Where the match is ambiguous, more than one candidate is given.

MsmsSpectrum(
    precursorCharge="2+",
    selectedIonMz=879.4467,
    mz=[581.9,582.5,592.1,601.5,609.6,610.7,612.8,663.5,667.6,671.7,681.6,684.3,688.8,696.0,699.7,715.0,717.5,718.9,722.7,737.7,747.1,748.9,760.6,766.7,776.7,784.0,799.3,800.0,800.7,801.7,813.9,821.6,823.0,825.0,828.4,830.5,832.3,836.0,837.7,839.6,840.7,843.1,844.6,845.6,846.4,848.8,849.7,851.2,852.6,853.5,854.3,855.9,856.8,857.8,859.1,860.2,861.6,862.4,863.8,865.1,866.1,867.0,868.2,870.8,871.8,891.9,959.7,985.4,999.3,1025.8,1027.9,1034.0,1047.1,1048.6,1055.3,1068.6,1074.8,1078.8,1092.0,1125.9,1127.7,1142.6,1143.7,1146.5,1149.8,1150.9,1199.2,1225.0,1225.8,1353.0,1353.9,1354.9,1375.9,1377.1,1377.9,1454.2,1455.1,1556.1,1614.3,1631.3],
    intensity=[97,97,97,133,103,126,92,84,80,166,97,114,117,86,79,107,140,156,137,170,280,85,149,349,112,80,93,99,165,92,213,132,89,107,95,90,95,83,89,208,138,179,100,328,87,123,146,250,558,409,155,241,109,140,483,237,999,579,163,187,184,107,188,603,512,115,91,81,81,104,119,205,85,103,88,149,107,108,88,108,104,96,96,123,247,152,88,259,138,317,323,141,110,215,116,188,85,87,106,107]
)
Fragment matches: b5 (609.6); y6 (681.6); y11^2 (688.8); y12^2 (766.7); prec-18^2 (870.8); y9 (1149.8); y9 isotope (1150.9); b9 (1225.0); b9 isotope (1225.8); b10 (1353.0); b10 isotope (1353.9); y11 (1375.9)
Match: ILRPESYW[+31.9898]FQTTGK
Match confidence: probable, 85%
PTMs: dioxidation on W8; Monoisotopic mass: 1756.8784 Da; Precursor error: +0.2 ppm; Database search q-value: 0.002; Protein: Photosystem I reaction center subunit IV (SELMODRAFT_49753, D8S8J0); Precursor neutral mass: 1756.879 Da; Order not shown by the fragments: P4-E5, S6-W8, T11-K14

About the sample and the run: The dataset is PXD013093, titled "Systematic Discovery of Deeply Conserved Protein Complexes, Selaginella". This one is from Selaginella moellendorffii. Sample details: run type: fraction series; material: green tissue; extract: native protein extract, size exclusion chromatography; fraction: SEC fraction 03. Enzyme: trypsin. The instrument used was Orbitrap Fusion Lumos. Low-resolution MS/MS; allow 0.5 m/z on fragment masses.